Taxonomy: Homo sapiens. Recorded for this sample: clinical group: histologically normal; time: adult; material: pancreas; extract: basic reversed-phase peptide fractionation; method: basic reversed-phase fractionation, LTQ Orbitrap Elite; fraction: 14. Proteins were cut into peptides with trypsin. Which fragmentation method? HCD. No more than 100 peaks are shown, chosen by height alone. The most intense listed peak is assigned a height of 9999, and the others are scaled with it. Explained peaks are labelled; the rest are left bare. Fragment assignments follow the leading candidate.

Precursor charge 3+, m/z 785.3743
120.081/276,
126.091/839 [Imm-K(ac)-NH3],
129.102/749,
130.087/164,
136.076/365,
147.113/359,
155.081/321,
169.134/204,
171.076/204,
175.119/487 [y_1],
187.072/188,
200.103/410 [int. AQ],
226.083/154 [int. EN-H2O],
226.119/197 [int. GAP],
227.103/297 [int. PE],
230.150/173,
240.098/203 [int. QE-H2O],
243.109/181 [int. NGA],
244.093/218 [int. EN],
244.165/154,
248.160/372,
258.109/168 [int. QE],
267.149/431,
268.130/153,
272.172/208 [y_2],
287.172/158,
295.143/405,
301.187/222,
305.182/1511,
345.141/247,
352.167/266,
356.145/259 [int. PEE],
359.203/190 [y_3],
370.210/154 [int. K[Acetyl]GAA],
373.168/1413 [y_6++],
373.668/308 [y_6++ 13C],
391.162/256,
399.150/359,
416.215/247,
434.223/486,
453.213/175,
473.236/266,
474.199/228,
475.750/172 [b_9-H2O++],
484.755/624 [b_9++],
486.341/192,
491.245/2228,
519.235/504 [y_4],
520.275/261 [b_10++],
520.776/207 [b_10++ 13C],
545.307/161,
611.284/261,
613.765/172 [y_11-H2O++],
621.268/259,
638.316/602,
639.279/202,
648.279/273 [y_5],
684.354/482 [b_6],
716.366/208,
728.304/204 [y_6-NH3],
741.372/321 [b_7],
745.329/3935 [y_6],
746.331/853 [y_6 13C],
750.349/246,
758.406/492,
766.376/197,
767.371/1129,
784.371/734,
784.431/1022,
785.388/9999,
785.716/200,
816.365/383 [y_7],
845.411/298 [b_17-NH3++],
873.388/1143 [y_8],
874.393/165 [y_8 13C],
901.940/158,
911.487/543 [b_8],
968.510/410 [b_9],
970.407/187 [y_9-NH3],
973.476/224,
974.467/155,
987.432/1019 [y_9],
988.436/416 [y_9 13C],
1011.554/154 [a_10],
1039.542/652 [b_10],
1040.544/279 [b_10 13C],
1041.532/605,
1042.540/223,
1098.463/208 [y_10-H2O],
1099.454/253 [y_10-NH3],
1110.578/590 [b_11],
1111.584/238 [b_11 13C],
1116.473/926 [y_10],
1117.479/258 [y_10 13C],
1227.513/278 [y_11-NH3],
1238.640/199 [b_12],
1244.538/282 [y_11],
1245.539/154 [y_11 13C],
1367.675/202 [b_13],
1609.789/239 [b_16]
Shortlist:
#1 KPEESLGK[Acetyl]GAAQENGAPEC[Carbamidomethyl]SPR	95%
#2 [Acetyl]-KPEESLGKGAAQENGAPEC[Carbamidomethyl]SPR	5%
Too few site-determining ions to place the modification firmly.
PTMs: acetylation on K8 and carbamidomethylation on C19
Molecular formula: C96H156N30O37S
Mass error: +1.8 ppm
Matched intensity: 45%
Bond coverage: 16 of 21
Source protein: Protein Jade-1 (JADE1, Q6IE81)
Organism: Homo sapiens
Measured neutral mass: 2353.101 Da
Order taken from the database: K1-L6